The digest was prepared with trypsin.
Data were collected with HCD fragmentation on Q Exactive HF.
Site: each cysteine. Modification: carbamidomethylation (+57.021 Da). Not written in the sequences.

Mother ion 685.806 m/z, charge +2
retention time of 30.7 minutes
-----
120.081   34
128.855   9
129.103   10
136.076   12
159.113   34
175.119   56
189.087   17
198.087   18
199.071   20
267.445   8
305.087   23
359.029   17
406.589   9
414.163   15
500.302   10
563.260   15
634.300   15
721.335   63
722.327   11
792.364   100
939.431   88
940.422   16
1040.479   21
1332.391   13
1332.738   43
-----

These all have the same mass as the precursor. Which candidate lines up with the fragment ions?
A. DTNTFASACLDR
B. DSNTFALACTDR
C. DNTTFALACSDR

Result: A, DTNTFASACLDR.

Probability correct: 0.99
Annotation: 120.081 F immonium, 175.119 y1, 189.087 a2, 199.071 b2-H2O, 414.163 b4-H2O, 563.260 y4, 634.300 y5, 721.335 y6, 792.364 y7, 939.431 y8, 1040.479 y9